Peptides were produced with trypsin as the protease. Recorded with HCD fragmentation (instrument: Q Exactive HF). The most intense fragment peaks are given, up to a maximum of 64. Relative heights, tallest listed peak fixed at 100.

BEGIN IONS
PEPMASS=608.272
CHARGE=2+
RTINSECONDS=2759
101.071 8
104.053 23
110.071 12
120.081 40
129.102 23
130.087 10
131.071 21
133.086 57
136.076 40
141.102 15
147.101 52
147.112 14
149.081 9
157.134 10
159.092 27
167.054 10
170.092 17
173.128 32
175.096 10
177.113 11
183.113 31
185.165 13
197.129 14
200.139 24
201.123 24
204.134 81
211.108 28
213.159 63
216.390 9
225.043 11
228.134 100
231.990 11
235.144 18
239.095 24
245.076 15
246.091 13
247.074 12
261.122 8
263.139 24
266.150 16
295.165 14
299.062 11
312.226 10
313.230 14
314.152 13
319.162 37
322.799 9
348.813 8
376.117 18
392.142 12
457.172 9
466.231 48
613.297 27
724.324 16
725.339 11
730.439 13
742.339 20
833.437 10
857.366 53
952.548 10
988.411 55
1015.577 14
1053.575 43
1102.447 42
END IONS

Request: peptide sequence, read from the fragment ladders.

Precursor (2+) at m/z 608.272: neutral mass 1214.529 Da.

In the y series, reading runs from the C-terminus and begins at water plus a proton (19.018):
y1 147.112: +128.094 = K
y2 204.134: +57.022 = G
y3 319.162: +115.028 = D
y4 466.231: +147.069 = F
y5 613.297: +147.066 = F
y6 742.339: +129.042 = E
y7 857.366: +115.027 = D
y8 988.411: +131.045 = M
y9 1102.447: +114.036 = N
The whole peptide (MH+) lies 113.09 above the last y ion, matching L/I

Result: INMDEFFDGK, 1214.528 Da (calculated). These steps cannot tell L from I.

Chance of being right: 99%
Labelled peaks: 147.112 y1 | 204.134 y2 | 319.162 y3 | 466.231 y4 | 613.297 y5 | 742.339 y6 | 857.366 y7 | 988.411 y8 | 1102.447 y9 | 228.134 b2 | 129.102 y1-H2O | 130.087 y1-NH3 | 724.324 y6-H2O | 211.108 b2-NH3 | 457.172 b4-NH3 | 200.139 a2 | 245.076 internal DE | 246.091 internal NM | 247.074 internal MD | 376.117 internal MDE | 392.142 internal DEF | 104.053 Imm-M | 120.081 Imm-F